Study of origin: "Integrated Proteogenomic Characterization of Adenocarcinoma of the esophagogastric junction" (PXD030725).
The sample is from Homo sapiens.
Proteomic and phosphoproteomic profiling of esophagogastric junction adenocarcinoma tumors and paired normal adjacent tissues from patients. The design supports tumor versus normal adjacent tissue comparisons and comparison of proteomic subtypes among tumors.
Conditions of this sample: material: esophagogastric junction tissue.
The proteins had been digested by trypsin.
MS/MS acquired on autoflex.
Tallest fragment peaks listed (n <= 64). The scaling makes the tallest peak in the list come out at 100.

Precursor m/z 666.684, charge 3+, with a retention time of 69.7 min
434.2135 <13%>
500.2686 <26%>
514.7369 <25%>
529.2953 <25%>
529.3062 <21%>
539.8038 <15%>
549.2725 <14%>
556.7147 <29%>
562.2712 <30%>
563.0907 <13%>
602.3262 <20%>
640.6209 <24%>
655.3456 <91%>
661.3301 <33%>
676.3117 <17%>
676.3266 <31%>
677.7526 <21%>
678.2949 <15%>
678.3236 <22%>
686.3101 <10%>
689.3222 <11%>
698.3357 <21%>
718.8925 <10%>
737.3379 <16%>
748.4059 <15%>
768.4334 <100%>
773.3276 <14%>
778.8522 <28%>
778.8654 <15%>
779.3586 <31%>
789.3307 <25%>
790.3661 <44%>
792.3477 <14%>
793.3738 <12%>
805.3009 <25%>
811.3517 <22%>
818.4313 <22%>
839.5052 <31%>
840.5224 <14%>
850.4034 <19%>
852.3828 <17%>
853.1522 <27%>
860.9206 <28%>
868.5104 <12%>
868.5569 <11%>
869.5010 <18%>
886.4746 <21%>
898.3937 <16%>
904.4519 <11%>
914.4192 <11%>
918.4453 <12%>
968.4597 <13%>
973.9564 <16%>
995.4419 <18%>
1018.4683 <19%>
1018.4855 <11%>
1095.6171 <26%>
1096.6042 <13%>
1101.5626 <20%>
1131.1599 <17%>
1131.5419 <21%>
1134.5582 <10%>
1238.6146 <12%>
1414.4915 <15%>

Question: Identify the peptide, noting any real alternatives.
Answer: {"RGELAQLVIDLNNQMQR": "firm"}

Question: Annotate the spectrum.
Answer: y3 = 434.2135, b10-NH3++ = 539.8038, y4 = 562.2712, b6 = 655.3456, y5 = 676.3266, b13++ = 718.8925, b7 = 768.4334, y6-NH3 = 773.3276, y6 = 790.3661, y8 = 1018.4683, b10 = 1095.6171, y9 = 1131.5419